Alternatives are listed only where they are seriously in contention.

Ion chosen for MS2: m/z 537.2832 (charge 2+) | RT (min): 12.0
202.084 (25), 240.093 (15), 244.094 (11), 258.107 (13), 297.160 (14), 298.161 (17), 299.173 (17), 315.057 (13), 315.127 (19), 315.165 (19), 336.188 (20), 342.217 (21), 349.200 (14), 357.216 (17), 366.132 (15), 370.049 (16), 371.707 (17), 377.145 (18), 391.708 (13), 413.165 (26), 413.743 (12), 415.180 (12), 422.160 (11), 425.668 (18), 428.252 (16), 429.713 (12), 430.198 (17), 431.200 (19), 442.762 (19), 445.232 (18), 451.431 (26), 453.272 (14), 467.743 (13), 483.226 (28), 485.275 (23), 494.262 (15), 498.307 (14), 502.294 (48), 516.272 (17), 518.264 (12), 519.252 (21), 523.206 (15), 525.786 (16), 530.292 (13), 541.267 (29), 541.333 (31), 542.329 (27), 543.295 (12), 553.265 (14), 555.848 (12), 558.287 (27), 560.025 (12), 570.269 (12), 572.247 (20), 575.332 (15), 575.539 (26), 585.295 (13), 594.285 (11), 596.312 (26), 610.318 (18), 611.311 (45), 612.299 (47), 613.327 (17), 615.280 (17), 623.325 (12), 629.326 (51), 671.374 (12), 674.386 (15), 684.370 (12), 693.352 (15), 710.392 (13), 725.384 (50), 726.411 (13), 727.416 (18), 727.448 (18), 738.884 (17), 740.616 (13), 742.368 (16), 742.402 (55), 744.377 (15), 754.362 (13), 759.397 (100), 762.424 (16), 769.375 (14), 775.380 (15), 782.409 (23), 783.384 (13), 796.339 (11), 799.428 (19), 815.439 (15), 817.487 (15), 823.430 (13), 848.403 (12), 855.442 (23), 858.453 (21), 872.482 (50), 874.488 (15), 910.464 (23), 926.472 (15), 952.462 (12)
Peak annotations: y7 = 759.397, b7 = 742.402, b6 = 629.326, y8 = 872.482, b7-NH3 = 725.384, b6-NH3 = 612.299, b6-H2O = 611.311, b5-NH3 = 541.267, b5 = 558.287, b4-NH3 = 413.165, b2 = 202.084, y8-NH3 = 855.442, b8-NH3 = 782.409, b9-NH3 = 910.464, y3-NH3 = 315.127, b3 = 315.165, b8 = 799.428, y4 = 445.232, internal LGQ = 299.173, b7++ = 371.707, b4 = 430.198, y5 = 516.272, y7-NH3 = 742.368, internal LDKA = 428.252, b3-H2O = 297.160, b8-NH3++ = 391.708, y2-NH3 = 258.107, a5 = 530.292
Leading candidate: SNLDKALGQQ
Match probability: 99%
Competing matches: nothing close
Modified residues: none
Elemental formula: C44H76N14O17
Precursor error: +0.5 ppm
Explained intensity: 41%
Bond coverage: 7 of 9
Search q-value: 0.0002
Precursor neutral mass: 1072.552 Da
Order taken from the database: S1-N2

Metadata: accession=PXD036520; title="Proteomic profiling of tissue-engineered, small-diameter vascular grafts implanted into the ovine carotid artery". Taxonomy: Ovis aries. Digestion enzyme: trypsin. Acquisition was done on timsTOF Pro.